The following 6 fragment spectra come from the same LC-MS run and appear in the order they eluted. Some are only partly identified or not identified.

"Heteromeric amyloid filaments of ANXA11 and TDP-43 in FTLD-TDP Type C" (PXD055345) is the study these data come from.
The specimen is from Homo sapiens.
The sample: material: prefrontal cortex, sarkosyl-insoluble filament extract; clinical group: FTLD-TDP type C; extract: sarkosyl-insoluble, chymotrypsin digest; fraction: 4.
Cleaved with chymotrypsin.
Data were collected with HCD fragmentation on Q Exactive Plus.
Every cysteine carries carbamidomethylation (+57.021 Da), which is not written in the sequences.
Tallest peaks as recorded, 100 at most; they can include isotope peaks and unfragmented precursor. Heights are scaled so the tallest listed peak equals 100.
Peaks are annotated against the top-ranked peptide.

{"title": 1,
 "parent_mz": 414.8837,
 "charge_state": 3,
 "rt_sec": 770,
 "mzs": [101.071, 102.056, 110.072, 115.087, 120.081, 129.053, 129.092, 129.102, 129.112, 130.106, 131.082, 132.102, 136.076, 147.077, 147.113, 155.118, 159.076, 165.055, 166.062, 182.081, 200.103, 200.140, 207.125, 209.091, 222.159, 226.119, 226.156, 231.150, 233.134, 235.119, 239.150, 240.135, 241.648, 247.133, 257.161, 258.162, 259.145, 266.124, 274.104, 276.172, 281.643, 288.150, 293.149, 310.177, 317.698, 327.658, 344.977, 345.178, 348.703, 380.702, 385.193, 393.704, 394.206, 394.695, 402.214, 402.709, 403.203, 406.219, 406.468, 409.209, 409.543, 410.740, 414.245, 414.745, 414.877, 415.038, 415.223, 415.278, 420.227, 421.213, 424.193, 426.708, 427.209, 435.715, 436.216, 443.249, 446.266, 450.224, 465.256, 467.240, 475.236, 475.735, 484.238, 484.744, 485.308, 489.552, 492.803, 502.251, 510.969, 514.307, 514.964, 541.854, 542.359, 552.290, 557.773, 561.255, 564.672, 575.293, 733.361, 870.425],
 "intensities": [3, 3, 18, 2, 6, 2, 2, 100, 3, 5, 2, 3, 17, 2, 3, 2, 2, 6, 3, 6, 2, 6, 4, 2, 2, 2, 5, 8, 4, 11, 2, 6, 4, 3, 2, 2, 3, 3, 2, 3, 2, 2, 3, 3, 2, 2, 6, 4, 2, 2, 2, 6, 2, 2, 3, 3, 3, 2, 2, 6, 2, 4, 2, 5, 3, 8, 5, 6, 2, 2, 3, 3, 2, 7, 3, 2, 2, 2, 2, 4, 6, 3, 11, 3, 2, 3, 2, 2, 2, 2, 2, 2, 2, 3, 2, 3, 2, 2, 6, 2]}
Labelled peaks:
imm H	110.072
imm Y	136.076
y8++	484.238
y7++	435.715
y1+	182.081
y6+	733.361
imm F	120.081
precursor-NH3+++	409.209
y8-H2O++	475.236
b8++	467.240
imm Q	101.071
y2+	310.177
y7-H2O++	426.708
int(SAHQ)	424.193
y8++ iso1	484.744
y8-H2O++ iso1	475.735
b7++	403.203
b2+	276.172
y2-NH3+	293.149
b2-NH3+	259.145
y7++ iso1	436.216
b4-NH3++	247.133
y4+	575.293
y7+	870.425
y3-NH3+	421.213
y2-NH3++	147.077
y4++	288.150
y3-H2O+	420.227
y9++	557.773
precursor-NH3+++ iso1	409.543
int(AHQK)	465.256
y7-H2O++ iso1	427.209
b7-NH3++	394.695
Rank 1: KFPHSAHQKY
Certainty: 0.99
PTMs: none; Elemental formula: C58H83N17O14; Theoretical neutral mass: 1241.6305 Da; Measured neutral mass: 1241.629 Da

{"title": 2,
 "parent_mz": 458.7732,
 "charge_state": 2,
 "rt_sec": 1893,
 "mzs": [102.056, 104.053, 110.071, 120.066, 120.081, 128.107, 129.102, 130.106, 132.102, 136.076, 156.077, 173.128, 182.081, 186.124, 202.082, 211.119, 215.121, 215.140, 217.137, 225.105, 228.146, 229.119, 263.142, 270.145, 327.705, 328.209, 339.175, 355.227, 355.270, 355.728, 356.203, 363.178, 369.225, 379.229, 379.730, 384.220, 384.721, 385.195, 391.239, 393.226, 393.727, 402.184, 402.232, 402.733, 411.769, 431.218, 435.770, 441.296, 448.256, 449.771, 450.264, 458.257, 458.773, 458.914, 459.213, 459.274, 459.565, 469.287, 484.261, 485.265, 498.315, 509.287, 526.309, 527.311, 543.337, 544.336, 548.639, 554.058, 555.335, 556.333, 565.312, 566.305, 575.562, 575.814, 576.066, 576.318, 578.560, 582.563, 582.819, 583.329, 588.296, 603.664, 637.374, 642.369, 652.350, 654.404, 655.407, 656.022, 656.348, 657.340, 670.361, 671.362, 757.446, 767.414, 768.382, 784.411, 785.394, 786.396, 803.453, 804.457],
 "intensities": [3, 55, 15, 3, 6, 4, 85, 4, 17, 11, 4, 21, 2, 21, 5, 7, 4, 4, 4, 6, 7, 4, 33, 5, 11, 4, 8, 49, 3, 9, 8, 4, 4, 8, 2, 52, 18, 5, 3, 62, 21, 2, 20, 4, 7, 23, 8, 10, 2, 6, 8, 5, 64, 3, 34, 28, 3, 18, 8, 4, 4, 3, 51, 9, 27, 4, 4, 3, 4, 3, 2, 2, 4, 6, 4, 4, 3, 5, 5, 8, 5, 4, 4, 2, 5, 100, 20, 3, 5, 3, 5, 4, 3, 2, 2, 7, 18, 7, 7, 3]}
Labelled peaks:
b6+	654.404
precursor++	458.773
b7++	393.226
imm M	104.053
b7-H2O++	384.220
b5+	526.309
y2+	263.142
precursor++ iso1	459.274
b7++ iso1	393.727
int(GK)	186.124
b6+ iso1	655.407
b4+	469.287
b7-H2O++ iso1	384.721
y1+	132.102
b6++	327.705
a4+	441.296
b5+ iso1	527.311
b3+	356.203
b3-NH3+	339.175
precursor-NH3++	450.264
b2+	228.146
b2-NH3+	211.119
precursor-H2O++	449.771
a5+	498.315
b6++ iso1	328.209
b6-NH3+	637.374
y3+	391.239
b5-NH3+	509.287
y4+	448.256
Rank 1: ARQIGKML
Certainty: 0.95
PTMs: none; Elemental formula: C39H73N13O10S; Theoretical neutral mass: 915.5324 Da; Measured neutral mass: 915.532 Da

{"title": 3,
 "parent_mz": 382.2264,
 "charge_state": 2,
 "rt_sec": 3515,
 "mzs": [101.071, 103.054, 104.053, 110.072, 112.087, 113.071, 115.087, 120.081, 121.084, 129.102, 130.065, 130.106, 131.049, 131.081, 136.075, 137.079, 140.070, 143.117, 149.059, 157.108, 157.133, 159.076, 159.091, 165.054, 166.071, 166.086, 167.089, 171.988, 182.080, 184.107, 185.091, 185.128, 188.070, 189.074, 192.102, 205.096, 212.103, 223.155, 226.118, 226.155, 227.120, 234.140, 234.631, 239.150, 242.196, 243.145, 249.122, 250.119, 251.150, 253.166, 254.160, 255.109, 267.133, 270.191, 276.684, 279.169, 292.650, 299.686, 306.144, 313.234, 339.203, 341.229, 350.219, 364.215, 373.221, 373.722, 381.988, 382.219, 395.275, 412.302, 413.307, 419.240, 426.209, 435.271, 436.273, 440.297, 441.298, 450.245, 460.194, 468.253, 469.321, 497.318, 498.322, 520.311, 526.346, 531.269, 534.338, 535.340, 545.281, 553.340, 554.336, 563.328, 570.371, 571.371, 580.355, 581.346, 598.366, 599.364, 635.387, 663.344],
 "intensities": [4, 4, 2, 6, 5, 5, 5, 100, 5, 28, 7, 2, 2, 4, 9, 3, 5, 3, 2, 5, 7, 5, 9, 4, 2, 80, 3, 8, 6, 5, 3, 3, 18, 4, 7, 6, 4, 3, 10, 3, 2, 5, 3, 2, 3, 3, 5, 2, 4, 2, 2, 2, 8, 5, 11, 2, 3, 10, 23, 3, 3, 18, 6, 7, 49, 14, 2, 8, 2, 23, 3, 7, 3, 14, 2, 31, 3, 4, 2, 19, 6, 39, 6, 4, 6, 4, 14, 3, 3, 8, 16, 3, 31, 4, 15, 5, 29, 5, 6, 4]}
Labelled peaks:
imm F	120.081
y1+	166.086
precursor-H2O++	373.221
b5+	497.318
a6+	570.371
b4+	440.297
b6+	598.366
y3-H2O+	306.144
a4+	412.302
b3+	341.229
b6-H2O+	580.355
precursor-H2O++ iso1	373.722
b6++	299.686
y2+	267.133
int(LA-CO)	157.133
a5+	469.321
b5+ iso1	498.322
imm R-NH3	112.087
b2+	270.191
y2-H2O+	249.122
b6+ iso1	599.364
int(GT)	159.076
imm F iso1	121.084
a6+ iso1	571.371
int(GT-CO)	131.081
b4+ iso1	441.298
a3+	313.234
y1+ iso1	167.089
a2+	242.196
a4+ iso1	413.307
int(LA)	185.128
b2-NH3+	253.166
Rank 1: RLAVGTF
Certainty: 0.80
Measured neutral mass: 762.438 Da

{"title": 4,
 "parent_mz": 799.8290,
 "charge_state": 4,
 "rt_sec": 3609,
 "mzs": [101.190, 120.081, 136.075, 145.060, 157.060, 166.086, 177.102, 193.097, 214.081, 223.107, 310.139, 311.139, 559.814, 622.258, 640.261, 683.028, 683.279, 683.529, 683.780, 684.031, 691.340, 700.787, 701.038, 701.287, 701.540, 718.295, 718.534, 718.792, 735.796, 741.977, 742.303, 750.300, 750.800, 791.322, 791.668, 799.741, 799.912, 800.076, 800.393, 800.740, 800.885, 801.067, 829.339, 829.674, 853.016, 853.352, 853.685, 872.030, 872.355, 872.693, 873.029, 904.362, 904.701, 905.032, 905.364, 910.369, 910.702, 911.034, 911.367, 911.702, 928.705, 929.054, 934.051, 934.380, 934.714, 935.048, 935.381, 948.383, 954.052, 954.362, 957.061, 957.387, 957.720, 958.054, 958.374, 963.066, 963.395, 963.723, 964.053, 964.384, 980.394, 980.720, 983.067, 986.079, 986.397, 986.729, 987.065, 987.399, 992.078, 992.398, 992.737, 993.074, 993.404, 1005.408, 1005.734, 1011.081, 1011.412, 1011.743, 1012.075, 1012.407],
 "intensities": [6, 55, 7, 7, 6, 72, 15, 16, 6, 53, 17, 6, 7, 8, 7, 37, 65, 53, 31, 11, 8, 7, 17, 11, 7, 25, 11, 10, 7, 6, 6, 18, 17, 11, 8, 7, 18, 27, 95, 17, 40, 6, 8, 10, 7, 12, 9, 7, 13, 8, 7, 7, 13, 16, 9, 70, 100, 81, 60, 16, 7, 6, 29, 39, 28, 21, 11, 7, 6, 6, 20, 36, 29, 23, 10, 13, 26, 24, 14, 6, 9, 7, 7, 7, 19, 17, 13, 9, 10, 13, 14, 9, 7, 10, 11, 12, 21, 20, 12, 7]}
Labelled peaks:
b27+++ iso1	910.702
b27+++ iso2	911.034
y1+	166.086
b27+++	910.369
b27+++ iso3	911.367
imm F	120.081
y2+	223.107
b28+++ iso1	934.380
b28+++	934.051
b28+++ iso2	934.714
b29+++ iso1	963.395
b29+++ iso2	963.723
b31+++ iso1	1011.412
b28+++ iso3	935.048
b31+++ iso2	1011.743
b13++	750.300
y3+	310.139
b13++ iso1	750.800
a2+	193.097
b29+++ iso3	964.053
b29+++	963.066
b25+++ iso1	853.352
b31+++ iso3	1012.075
b31+++	1011.081
b22+++	791.322
b30+++	992.078
b24+++ iso1	829.674
b25+++ iso2	853.685
b24+++	829.339
y7-H2O+	622.258
b26+++	872.030
imm Y	136.075
y7+	640.261
int(SG)	145.060
b25+++	853.016
y3+ iso1	311.139
Rank 1: GYGNDGFDDRMRDGRGMGGHGYGGAGDASSGF
Certainty: 0.90
PTMs: none; Elemental formula: C130H186N44O48S2; Theoretical neutral mass: 3195.2908 Da; Measured neutral mass: 3195.287 Da

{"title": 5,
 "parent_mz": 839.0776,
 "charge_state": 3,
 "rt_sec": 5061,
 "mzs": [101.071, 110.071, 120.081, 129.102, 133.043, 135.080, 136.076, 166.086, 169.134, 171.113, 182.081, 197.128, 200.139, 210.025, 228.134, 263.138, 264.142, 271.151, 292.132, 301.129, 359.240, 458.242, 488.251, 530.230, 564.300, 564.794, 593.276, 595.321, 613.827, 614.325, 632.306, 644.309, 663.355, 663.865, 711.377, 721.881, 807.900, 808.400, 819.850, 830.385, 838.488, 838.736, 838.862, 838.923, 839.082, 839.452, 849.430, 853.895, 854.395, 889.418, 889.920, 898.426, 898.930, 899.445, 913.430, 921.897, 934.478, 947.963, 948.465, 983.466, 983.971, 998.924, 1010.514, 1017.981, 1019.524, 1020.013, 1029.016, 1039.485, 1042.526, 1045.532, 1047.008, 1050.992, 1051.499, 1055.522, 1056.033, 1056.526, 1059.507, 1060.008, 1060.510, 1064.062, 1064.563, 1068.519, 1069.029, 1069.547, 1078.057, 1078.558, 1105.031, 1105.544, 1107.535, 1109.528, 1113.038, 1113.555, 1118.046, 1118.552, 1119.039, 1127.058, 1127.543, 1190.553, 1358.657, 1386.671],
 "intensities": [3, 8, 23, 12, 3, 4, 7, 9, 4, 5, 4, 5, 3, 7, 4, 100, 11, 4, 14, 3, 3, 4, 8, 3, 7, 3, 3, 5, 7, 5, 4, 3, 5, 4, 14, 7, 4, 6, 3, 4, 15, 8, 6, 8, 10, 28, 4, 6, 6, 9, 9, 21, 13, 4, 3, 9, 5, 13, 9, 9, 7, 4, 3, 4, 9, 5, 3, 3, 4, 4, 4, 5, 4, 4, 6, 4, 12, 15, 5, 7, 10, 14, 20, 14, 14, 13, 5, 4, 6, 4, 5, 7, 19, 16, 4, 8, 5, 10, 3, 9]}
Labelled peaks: no assignments
Rank 1: no confident match
Measured neutral mass: 2514.211 Da

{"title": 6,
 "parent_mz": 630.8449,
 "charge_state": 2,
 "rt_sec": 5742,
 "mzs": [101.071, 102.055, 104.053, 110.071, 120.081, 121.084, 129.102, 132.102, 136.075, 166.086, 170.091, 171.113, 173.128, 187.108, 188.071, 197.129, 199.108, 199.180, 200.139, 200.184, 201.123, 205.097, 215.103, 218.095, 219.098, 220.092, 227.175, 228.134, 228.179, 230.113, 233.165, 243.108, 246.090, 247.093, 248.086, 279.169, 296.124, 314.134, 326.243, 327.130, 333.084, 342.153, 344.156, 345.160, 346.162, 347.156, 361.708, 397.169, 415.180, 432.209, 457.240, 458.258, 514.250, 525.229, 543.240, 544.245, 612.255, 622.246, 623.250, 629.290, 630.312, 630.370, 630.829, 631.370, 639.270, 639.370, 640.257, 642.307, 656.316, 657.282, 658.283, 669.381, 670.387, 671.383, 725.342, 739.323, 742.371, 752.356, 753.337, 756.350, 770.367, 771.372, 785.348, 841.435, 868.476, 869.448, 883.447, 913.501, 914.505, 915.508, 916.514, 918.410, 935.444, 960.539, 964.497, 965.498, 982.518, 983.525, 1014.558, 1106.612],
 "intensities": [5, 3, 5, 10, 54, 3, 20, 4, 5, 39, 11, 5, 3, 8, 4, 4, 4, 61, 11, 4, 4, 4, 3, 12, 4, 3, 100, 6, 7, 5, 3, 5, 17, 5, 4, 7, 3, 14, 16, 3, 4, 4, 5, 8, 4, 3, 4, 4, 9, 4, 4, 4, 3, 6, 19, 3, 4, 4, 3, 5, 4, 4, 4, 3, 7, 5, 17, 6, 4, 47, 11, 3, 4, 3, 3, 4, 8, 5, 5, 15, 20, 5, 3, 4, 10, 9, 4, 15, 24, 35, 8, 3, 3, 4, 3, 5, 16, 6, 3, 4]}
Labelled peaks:
imm F	120.081
y1+	166.086
b7+	770.367
b5+	543.240
b9+	982.518
a7+	742.371
y2+	279.169
b9+ iso1	983.525
b6+	642.307
b5-H2O+	525.229
b7+ iso1	771.372
b7-NH3+	753.337
b7-H2O+	752.356
b9-NH3+	965.498
imm Q	101.071
b4-NH3+	397.169
b8+	883.447
b5+ iso1	544.245
b9-H2O+	964.497
imm E	102.055
imm F iso1	121.084
Rank 1: SQTPEVQLVLF
Certainty: 0.95
PTMs: none; Elemental formula: C58H93N13O18; Theoretical neutral mass: 1259.6762 Da; Measured neutral mass: 1259.675 Da
Probably co-isolated: IIVPTDTQNIF, 2+, precursor 630.85. Ions: b2+ 227.175, b3+ 326.243, b6+ 639.370, b8+ 868.476, y8+ 935.444